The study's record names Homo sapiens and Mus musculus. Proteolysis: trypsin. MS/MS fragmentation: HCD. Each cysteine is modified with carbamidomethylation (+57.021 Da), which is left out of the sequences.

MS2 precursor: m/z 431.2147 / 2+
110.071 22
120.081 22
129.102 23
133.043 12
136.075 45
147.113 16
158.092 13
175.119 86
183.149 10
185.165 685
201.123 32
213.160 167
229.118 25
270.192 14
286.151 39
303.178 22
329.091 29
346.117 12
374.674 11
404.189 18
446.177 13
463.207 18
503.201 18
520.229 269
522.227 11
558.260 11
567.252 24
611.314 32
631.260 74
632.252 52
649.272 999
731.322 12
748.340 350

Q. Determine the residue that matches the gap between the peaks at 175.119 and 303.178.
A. Gap 128.059: glutamine (Q), residue mass 128.059.

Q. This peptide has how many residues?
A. Residues: 7.

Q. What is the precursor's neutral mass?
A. The value is 860.415 Da, the product of (m/z − 1.00728) and 2.

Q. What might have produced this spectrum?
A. IVEGCQR - 0.99

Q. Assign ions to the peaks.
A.
- 133.043: imm C(cam)
- 158.092: y1-NH3+
- 175.119: y1+
- 185.165: a2+
- 201.123: internal VE-CO
- 213.160: b2+
- 229.118: internal VE
- 286.151: y2-NH3+
- 303.178: y2+
- 346.117: internal GCQ
- 374.674: y6++
- 446.177: y3-NH3+
- 463.207: y3+
- 503.201: y4-NH3+
- 520.229: y4+
- 631.260: y5-H2O+
- 649.272: y5+
- 748.340: y6+

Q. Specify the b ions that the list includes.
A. b2.

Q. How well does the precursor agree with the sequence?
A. Computed m/z 431.2160, giving -3.0 ppm error.

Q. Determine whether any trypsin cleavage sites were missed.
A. No.